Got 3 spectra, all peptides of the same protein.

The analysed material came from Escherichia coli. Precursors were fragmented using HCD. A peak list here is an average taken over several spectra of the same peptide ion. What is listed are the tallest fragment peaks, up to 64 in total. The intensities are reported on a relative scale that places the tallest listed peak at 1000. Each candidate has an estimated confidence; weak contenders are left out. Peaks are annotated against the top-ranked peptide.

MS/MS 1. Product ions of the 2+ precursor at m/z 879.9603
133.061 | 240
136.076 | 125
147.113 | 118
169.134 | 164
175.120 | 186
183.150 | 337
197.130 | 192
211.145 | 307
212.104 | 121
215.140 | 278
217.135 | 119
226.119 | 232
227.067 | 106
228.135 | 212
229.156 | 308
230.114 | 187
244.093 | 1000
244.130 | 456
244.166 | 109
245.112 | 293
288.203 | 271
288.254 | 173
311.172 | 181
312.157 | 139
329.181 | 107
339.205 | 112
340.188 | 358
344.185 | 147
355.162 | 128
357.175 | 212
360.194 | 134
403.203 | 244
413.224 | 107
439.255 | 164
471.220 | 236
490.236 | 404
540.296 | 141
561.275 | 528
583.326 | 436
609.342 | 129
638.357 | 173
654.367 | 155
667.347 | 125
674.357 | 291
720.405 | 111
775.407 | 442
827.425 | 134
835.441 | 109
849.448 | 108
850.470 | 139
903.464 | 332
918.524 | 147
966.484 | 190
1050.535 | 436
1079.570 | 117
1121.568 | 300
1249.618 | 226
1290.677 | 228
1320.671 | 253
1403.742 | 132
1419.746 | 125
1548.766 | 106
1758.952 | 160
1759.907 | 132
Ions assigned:
- y1 +R, 175.120
- y4 +GGN, 403.203
- y5 +S, 490.236
- y6 +A, 561.275
- y7 +I, 674.357
- y8 +T, 775.407
- y9 +Q, 903.464
- y10 +F, 1050.535
- y11 +A, 1121.568
- y12 +Q, 1249.618
- y13 +A, 1320.671
- y14 +V, 1419.746
- y15 +E, 1548.766
- b2 +PI, 211.145
- b3 +E, 340.188
- b4 +V, 439.255
- b6 +AQ, 638.357
- a2, 183.150
- int(IASG), 329.181
First choice: PIEVAQAFQTIASGGNR
P(correct): 0.99

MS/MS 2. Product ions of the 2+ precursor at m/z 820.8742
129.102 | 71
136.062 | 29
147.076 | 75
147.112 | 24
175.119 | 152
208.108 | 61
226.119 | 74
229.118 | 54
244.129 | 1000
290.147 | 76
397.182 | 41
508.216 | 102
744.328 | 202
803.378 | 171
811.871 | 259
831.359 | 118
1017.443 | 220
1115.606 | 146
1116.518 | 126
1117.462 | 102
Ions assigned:
- y1 +R, 175.119
- y2 +D, 290.147
- y6, 744.328
- y7 +S, 831.359
- y8 +W, 1017.443
- y9 +V, 1116.518
- b2 +QP, 226.119
- b4 +NG, 397.182
- b2-18, 208.108
- b5-17, 508.216
- p-18(2+), 811.871
First choice: QPNGQVWSPQNDDR
P(correct): 0.99

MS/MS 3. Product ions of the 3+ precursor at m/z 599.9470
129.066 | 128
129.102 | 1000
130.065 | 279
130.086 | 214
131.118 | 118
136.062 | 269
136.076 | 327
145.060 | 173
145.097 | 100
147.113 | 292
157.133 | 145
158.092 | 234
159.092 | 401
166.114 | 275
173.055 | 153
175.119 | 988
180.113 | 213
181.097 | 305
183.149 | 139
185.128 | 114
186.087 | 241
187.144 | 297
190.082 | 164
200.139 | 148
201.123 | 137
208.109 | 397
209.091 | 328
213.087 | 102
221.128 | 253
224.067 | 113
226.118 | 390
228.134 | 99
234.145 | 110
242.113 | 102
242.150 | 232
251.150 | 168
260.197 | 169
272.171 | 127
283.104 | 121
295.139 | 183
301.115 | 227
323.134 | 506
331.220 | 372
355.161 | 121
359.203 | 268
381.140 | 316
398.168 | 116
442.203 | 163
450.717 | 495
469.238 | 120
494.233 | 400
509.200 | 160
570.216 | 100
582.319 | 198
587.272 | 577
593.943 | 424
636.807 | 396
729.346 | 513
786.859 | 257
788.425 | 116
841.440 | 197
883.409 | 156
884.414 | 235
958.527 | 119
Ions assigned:
- y1 +R, 175.119
- y2 +R, 331.220
- y2(2+), 166.114
- y7(2+), 450.717
- y8(2+) +S, 494.233
- y9(2+) +W, 587.272
- y10(2+) +V, 636.807
- y12(2+) +GQ, 729.346
- y13(2+) +N[Deamidated], 786.859
- b2 +QP, 226.118
- b4 +N[Deamidated]G, 398.168
- y1-17, 158.092
- y7-17, 883.409
- y7-17(2+), 442.203
- b2-18, 208.109
- b2-17, 209.091
- b3-18, 323.134
- b4-17, 381.140
- b5-17, 509.200
- p-18(3+), 593.943
- int(N[Deamidated]G-28), 145.060
- int(N[Deamidated]G), 173.055
- int(GQ), 186.087
- int(QV-28), 200.139
- int(PN[Deamidated]), 213.087
- int(QV), 228.134
- int(N[Deamidated]GQ), 301.115
- int(PQNDD), 570.216
- immonium W, 159.092
First choice: QPN[Deamidated]GQVWSPQNDDRR
P(correct): 0.99

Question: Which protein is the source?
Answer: Penicillin-binding protein 1B (mrcB, P02919).

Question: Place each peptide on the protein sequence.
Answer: QPNGQVWSPQNDDR (542-555), QPNGQVWSPQNDDRR (542-556), PIEVAQAFQTIASGGNR (618-634).

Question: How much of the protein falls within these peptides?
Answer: 32 of 844 residues, which is 4%.